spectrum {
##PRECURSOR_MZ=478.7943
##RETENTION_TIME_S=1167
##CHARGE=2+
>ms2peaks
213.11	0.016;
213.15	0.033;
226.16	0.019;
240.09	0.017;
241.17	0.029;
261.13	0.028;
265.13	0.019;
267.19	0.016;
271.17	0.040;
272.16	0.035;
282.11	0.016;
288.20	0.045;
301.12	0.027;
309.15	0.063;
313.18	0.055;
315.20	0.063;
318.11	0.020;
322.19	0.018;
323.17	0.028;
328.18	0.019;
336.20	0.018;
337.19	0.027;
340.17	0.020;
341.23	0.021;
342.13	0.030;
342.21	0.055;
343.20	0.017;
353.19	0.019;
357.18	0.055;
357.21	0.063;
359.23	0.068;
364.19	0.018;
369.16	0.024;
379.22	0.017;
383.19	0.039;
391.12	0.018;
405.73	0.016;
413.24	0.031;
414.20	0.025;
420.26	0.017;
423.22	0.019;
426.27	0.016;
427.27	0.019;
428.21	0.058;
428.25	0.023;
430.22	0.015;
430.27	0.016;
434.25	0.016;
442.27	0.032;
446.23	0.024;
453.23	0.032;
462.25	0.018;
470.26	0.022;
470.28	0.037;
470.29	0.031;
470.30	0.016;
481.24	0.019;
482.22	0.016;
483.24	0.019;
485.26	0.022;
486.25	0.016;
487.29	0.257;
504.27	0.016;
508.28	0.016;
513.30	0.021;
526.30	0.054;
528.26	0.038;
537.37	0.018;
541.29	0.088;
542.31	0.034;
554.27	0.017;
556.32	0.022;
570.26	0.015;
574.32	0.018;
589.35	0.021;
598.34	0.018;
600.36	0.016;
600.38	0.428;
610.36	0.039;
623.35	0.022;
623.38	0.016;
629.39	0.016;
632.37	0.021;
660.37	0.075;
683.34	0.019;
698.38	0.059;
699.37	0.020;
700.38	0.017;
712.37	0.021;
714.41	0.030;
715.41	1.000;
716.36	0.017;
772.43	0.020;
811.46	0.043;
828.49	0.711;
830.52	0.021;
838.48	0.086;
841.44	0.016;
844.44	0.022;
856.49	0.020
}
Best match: KLDIQALR (prob. 0.99)
PTMs: none
Elemental formula: C42H77N13O12
Intensity explained: 61%
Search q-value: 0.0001
Species: Mus musculus
Ion assignments:
271.17,y2-NH3
288.20,y2
313.18,internal IQA
341.23,y3-H2O
342.21,y3-NH3
357.18,internal DIQ
357.21,b3
359.23,y3
426.27,internal IQAL
428.21,internal DIQA
470.26,internal LDIQ
470.28,y4-NH3
470.29,precursor-NH3^2
470.30,b4
487.29,y4
598.34,b5
600.38,y5
698.38,y6-NH3
715.41,y6
811.46,y7-NH3
828.49,y7

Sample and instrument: The analysed material came from Mus musculus. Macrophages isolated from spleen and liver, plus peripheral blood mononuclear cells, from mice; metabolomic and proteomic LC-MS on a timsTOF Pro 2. The sample: material: spleen macrophages; health: beta-thalassemia; genotype: Hbbth3/+ (heterozygous beta1/beta2 globin deletion). Digestion of the proteins employed trypsin. Mass spectrometer used: timsTOF Pro 2.